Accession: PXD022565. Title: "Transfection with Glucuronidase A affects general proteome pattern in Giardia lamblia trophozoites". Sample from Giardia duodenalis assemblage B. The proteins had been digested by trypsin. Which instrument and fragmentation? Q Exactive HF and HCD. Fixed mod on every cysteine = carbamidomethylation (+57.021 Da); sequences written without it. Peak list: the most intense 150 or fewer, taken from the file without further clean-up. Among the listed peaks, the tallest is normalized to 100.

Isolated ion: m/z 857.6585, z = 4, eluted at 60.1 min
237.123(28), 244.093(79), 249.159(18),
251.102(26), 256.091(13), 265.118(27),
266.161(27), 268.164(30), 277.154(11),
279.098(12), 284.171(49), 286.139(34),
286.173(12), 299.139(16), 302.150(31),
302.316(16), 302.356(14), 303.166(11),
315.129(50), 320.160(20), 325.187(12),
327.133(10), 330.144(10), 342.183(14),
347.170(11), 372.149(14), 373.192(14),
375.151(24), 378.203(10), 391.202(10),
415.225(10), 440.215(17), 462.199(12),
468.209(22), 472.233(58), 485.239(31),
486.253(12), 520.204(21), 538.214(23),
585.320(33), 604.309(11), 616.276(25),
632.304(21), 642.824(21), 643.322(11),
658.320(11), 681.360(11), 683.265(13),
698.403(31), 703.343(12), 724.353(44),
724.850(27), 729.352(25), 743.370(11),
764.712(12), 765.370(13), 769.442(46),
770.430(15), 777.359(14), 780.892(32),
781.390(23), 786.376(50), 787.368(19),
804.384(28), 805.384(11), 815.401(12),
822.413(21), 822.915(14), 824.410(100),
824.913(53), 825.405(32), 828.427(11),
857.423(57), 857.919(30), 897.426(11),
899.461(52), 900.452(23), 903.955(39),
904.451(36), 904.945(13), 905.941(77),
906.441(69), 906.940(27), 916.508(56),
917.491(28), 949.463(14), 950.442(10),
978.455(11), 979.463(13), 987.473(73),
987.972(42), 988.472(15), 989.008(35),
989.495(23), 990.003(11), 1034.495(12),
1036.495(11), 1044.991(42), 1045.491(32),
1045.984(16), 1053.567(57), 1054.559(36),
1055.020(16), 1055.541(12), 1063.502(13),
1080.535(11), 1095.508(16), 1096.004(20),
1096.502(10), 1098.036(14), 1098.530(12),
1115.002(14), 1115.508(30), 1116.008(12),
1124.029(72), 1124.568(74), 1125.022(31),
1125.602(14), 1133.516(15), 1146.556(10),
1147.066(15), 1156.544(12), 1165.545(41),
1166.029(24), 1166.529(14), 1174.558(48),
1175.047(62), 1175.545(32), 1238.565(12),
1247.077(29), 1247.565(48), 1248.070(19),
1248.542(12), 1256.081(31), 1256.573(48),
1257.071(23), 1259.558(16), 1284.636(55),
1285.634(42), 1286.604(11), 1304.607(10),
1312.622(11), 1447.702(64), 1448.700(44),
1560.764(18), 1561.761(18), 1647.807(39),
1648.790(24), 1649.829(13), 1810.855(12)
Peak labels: [(237.123, "int(YT-28)"), (244.093, "int(DQ)"), (249.159, "int(IY-28)"), (251.102, "int(YS)"), (265.118, "int(YT)"), (266.161, "y2-18"), (277.154, "int(IY)"), (279.098, "int(DY)"), (284.171, "y2"), (286.139, "b3"), (299.139, "int(YY-28)"), (302.150, "int(FAT-18)"), (315.129, "int(DQA)"), (320.160, "int(FAT)"), (327.133, "int(YY)"), (347.170, "int(QAF)"), (375.151, "int(TGTD)"), (378.203, "int(TIY)"), (462.199, "int(DQAF)"), (468.209, "b5-17"), (472.233, "y4"), (485.239, "b5"), (585.320, "y5"), (604.309, "y15^3"), (632.304, "b6"), (642.824, "y11^2"), (643.322, "y11^2 isotope"), (698.403, "y6"), (703.343, "b7"), (724.353, "y12^2"), (724.850, "y12^2 isotope"), (769.442, "y7"), (780.892, "y13^2"), (781.390, "y13^2 isotope"), (786.376, "b8-18"), (787.368, "b8-17"), (804.384, "b8"), (805.384, "b8 isotope"), (815.401, "y14-18^2"), (824.410, "y14^2"), (824.913, "y14^2 isotope"), (897.426, "y15-17^2"), (899.461, "b9-18"), (900.452, "b9-17"), (905.941, "y15^2"), (906.441, "y15^2 isotope"), (906.940, "y15^2 2nd isotope"), (916.508, "y8"), (978.455, "y16-18^2"), (987.473, "y16^2"), (987.972, "y16^2 isotope"), (988.472, "y16^2 2nd isotope"), (1044.991, "y17^2"), (1045.491, "y17^2 isotope"), (1045.984, "y17^2 2nd isotope"), (1053.567, "y9"), (1063.502, "b10-17"), (1080.535, "b10"), (1095.508, "y18^2"), (1096.004, "y18^2 isotope"), (1096.502, "y18^2 2nd isotope"), (1115.002, "y19-18^2"), (1115.508, "y19-17^2"), (1116.008, "y19-17^2 isotope"), (1124.029, "y19^2"), (1165.545, "y20-18^2"), (1166.029, "y20-17^2"), (1166.529, "y20-17^2 isotope"), (1174.558, "y20^2"), (1247.077, "y21-18^2"), (1256.081, "y21^2"), (1256.573, "y21^2 isotope"), (1257.071, "y21^2 2nd isotope"), (1284.636, "y11"), (1285.634, "y11 isotope"), (1312.622, "y22^2"), (1447.702, "y12"), (1448.700, "y12 isotope"), (1560.764, "y13"), (1561.761, "y13 isotope"), (1647.807, "y14"), (1810.855, "y15")]
Call: GIDQAFATIYTGTDYYSLYCAHFALLGMHK
Posterior probability: 99%
Modifications: only the fixed ones
Theoretical neutral mass: 3426.6053 Da
Precursor mass error: -0.1 ppm
Share of listed intensity explained: 66%
Backbone bonds with an ion: 23 of 29
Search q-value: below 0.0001
Order not fixed by the main ion series: G1-D3, Q4-A5, C20-A21, G27-M28, H29-K30